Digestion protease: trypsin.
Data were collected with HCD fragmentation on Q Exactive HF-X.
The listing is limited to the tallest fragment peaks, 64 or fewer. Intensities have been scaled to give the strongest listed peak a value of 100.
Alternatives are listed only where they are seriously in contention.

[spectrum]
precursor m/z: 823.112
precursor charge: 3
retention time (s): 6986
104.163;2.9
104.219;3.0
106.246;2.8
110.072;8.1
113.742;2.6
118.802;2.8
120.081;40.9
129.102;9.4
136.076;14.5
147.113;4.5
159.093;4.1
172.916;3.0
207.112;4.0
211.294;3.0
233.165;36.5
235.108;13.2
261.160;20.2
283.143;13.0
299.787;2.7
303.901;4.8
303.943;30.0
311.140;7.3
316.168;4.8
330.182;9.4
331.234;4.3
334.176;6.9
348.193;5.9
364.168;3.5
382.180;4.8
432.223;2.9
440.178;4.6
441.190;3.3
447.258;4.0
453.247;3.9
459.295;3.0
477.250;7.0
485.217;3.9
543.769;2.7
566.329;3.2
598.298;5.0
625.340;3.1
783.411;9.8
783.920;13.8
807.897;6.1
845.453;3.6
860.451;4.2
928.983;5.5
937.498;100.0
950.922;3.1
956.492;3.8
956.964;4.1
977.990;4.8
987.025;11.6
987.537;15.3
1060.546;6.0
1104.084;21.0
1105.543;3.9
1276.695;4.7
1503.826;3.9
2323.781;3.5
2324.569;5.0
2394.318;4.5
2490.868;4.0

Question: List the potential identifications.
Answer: LFSFVPSWNLTC[+57.0215]KDSLLQALK, probability 0.90

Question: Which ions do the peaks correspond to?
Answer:
120.081 → imm(F)
129.102 → y(1)-H2O
147.113 → y(1)
159.093 → imm(W)
207.112 → int FS-CO
233.165 → a(2)
235.108 → int FS
261.160 → b(2)
316.168 → int SFV-H2O
330.182 → b(3)-H2O
331.234 → y(3)
334.176 → int SFV
348.193 → b(3)
364.168 → int FSF-H2O
382.180 → int FSF
459.295 → y(4)
477.250 → b(4)-H2O
485.217 → int PSWN
598.298 → int PSWNL
845.453 → y(14)++
928.983 → y(16)-NH3++
937.498 → y(16)++
987.025 → y(17)++
1104.084 → y(19)++
1276.695 → y(11)
1503.826 → y(13)